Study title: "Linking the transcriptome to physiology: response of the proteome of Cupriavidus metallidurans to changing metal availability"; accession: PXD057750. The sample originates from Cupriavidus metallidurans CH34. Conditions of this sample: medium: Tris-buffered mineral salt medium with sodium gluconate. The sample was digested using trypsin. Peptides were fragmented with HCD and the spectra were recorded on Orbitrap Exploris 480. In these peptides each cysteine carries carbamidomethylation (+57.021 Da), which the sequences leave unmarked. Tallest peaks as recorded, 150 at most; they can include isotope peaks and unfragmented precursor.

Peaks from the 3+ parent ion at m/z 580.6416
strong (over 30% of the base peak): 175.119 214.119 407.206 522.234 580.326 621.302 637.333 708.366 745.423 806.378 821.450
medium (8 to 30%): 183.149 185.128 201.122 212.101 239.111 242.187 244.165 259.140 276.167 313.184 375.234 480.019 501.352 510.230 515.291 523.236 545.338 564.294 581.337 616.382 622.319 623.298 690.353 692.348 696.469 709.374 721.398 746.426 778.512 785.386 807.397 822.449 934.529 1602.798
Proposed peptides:
1) VVHTEAALLNAVN(+0.98)MTR | almost certain
Mods: deamidation on N13 | Formula: C74H126N22O24S | Calculated monoisotopic mass: 1738.9036 Da | Mass error: -0.4 ppm | Share of listed intensity explained: 58% | Bonds covered: 10 of 15 | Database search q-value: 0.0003 | Precursor neutral mass: 1738.903 Da | Residues whose order the peaks leave open: V1-A6
Fragment annotation:
175.12,y1
185.13,int. AL
239.11,int. HT
259.14,y2-NH3
276.17,y2
407.21,y3
522.23,y4
523.24,y4 isotope
621.30,y5
637.33,b6
690.35,b7-H2O
692.35,y6
708.37,b7
709.37,b7 isotope
806.38,y7
821.45,b8
822.45,b8 isotope
934.53,b9